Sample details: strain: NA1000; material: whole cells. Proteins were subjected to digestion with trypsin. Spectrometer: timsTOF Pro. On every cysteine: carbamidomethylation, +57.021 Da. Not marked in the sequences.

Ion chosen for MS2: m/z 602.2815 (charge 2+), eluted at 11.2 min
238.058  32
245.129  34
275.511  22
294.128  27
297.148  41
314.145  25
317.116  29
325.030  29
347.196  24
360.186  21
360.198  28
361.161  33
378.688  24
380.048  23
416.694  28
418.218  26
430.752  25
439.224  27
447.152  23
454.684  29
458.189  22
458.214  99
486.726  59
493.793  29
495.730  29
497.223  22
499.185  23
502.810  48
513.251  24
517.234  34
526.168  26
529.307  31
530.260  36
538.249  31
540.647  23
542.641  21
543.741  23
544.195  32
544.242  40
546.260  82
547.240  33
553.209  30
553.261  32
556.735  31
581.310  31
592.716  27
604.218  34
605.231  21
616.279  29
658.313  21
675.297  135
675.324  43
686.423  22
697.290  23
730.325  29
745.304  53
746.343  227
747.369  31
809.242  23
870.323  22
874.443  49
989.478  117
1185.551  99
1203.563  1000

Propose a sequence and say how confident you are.
VN[Deamidated]DKAEADANR, probability 0.95

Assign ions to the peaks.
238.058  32 ?
245.129  34 ?
275.511  22 ?
294.128  27 ?
297.148  41 ?
314.145  25 ?
317.116  29 ?
325.030  29 ?
347.196  24 ?
360.186  21 ?
360.198  28 y3
361.161  33 ?
378.688  24 ?
380.048  23 ?
416.694  28 ?
418.218  26 ?
430.752  25 ?
439.224  27 ?
447.152  23 ?
454.684  29 ?
458.189  22 ?
458.214  99 b9²⁺
486.726  59 y9-NH3²⁺
493.793  29 ?
495.730  29 ?
497.223  22 ?
499.185  23 ?
502.810  48 ?
513.251  24 ?
517.234  34 ?
526.168  26 ?
529.307  31 ?
530.260  36 ?
538.249  31 ?
540.647  23 ?
542.641  21 ?
543.741  23 y10-H2O²⁺
544.195  32 ?
544.242  40 y10-NH3²⁺
546.260  82 y5
547.240  33 ?
553.209  30 ?
553.261  32 ?
556.735  31 ?
581.310  31 ?
592.716  27 ?
604.218  34 ?
605.231  21 ?
616.279  29 ?
658.313  21 b6
675.297  135 y6
675.324  43 ?
686.423  22 ?
697.290  23 ?
730.325  29 ?
745.304  53 ?
746.343  227 y7
747.369  31 ?
809.242  23 ?
870.323  22 ?
874.443  49 y8
989.478  117 y9
1185.551  99 ?
1203.563  1000 parent

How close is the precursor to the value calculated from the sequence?
That is an error of -3.6 ppm, since the calculated m/z is 602.2836.